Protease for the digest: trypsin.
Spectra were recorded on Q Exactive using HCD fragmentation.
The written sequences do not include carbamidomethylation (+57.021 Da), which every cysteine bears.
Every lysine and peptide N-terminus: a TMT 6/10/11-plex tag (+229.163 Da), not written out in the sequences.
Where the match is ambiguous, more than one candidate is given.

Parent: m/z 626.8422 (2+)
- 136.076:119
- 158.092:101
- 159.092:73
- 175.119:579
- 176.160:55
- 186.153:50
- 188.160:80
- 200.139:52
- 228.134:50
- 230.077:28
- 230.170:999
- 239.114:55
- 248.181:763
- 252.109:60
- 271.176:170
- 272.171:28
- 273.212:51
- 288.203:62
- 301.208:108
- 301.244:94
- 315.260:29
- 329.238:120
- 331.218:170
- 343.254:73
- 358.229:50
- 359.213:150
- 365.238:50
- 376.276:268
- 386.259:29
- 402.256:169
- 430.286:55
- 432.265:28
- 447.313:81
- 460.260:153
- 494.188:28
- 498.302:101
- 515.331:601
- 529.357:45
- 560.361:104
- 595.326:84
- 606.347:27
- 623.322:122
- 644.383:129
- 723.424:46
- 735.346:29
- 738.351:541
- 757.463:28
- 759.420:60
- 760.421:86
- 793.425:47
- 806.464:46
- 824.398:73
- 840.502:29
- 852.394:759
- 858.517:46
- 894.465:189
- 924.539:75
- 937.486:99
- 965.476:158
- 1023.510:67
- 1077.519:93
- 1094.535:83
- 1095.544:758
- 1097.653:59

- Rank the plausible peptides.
  1) ETYN(deam)NIIR 0.99

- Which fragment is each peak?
  175.119: y1, 288.203: y2, 515.331: y4, 793.425: y6, 894.465: y7, 359.213: b1, 460.260: b2, 623.322: b3, 738.351: b4, 852.394: b5, 965.476: b6, 158.092: y1-NH3, 271.176: y2-NH3, 498.302: y4-NH3, 331.218: a1, 432.265: a2, 595.326: a3, 824.398: a5, 937.486: a6, 200.139: int(NI-CO), 228.134: int(NI), 230.077: int(N(deam)N), 494.188: int(TYN(deam)N), 136.076: imm. Y, 230.170: whole tag

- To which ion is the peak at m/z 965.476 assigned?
  m/z 965.476 is assigned as b6, that is, the first 6 residues (ETYNNI), charge 1+.